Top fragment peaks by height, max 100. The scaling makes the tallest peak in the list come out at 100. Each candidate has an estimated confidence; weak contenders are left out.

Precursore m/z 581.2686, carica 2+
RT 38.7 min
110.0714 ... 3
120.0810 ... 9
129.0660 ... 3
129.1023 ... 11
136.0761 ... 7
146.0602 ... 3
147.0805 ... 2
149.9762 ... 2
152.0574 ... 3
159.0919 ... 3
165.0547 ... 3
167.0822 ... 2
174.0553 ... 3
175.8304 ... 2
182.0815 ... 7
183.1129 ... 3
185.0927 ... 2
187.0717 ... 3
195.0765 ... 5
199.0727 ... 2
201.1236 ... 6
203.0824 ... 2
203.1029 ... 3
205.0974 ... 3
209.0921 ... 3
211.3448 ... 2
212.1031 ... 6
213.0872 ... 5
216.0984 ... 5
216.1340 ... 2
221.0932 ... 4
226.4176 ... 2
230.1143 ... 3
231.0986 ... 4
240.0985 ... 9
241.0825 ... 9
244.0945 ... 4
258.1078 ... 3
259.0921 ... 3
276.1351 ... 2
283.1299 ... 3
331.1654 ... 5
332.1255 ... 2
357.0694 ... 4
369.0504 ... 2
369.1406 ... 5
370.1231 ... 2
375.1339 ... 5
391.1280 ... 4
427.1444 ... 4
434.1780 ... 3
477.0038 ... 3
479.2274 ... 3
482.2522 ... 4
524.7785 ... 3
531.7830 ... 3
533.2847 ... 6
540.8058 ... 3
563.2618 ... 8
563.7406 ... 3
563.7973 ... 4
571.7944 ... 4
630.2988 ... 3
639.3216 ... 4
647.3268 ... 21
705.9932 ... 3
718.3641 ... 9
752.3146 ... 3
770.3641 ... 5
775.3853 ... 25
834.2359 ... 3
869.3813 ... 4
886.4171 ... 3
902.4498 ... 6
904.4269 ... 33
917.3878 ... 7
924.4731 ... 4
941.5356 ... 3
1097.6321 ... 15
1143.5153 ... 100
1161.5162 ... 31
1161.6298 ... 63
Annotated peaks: 205.0974 is y1 | 276.1351 is y2 | 533.2847 is y4 | 647.3268 is y5 | 718.3641 is y6 | 775.3853 is y7 | 904.4269 is y8 | 258.1078 is b2 | 479.2274 is b9²⁺ | 630.2988 is y5-NH3 | 240.0985 is b2-H2O | 241.0825 is b2-NH3 | 369.1406 is b3-H2O | 370.1231 is b3-NH3 | 427.1444 is b4-NH3 | 869.3813 is b8-NH3 | 230.1143 is a2 | 159.0919 is immonium W
Best candidate: QEEGANTRAW [secure]
Mods: none
Calculated mass: 1160.5210 Da
Explained intensity: 25%
Cleavages seen: 7 of 9
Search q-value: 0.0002
Protein match: Interleukin-3 receptor subunit alpha (IL3RA, P26951)
Protein positions: 295-304
Measured neutral mass: 1160.523 Da

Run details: Derived from Homo sapiens. Sample conditions: material: primary tumor tissue (large intestine); clinical group: colorectal adenocarcinoma; extract: HLA class I peptides (W6/32 immunoprecipitation). No protease was used to prepare these peptides. Tandem mass spectra were obtained on Orbitrap Ascend.